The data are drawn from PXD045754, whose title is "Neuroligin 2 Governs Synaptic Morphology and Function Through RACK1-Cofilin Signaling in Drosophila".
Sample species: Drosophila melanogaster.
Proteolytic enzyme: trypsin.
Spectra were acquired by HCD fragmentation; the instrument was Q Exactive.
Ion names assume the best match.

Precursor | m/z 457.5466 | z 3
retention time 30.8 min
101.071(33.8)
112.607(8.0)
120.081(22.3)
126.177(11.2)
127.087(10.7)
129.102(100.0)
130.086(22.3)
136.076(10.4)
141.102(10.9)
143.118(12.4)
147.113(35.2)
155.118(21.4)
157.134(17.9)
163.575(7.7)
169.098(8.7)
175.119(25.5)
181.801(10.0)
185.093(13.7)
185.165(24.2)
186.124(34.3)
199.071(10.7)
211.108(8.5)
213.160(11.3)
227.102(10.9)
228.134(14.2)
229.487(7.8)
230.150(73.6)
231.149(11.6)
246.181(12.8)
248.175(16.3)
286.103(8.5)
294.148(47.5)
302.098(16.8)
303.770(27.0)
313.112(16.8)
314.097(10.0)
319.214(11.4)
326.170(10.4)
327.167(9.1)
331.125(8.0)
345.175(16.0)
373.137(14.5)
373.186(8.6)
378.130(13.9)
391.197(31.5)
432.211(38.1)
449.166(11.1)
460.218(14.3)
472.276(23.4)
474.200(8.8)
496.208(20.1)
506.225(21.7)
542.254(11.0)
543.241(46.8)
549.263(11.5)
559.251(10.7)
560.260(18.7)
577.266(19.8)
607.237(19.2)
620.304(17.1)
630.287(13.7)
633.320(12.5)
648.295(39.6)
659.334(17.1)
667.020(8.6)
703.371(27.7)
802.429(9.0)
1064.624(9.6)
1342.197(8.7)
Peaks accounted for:
imm Q	101.07
imm F	120.08
y1-H2O+	129.10
y1-NH3+	130.09
y1+	147.11
y2-CH4SO+	230.15
a2+	248.18
y2+	294.15
int. DDA	302.10
int. QSD-H2O	313.11
int. QSD	331.13
y3-CH4SO+	345.18
int. DDAA	373.14
b3-H2O+	373.19
int. FDD	378.13
b3+	391.20
y4-CH4SO+	432.21
int. FDDA	449.17
y4+	496.21
b4+	506.23
a5+	549.26
b5-H2O+	559.25
b5+	577.27
y5-NH3+	607.24
a6+	620.30
b6-H2O+	630.29
b6+	648.30
y6-CH4SO+	659.33
Interpretation: KFDDAAVQSDM(+15.99)K, probability 0.99
Molecular formula: C57H91N15O22S
Monoisotopic mass: 1369.6184 Da
Share of listed intensity explained: 55%
Bonds covered: 7 of 11
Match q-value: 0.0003
From protein: Heat shock 70 kDa protein cognate 4 (Hsc70-4, P11147)
Taxon: Drosophila melanogaster
Observed mass: 1369.618 Da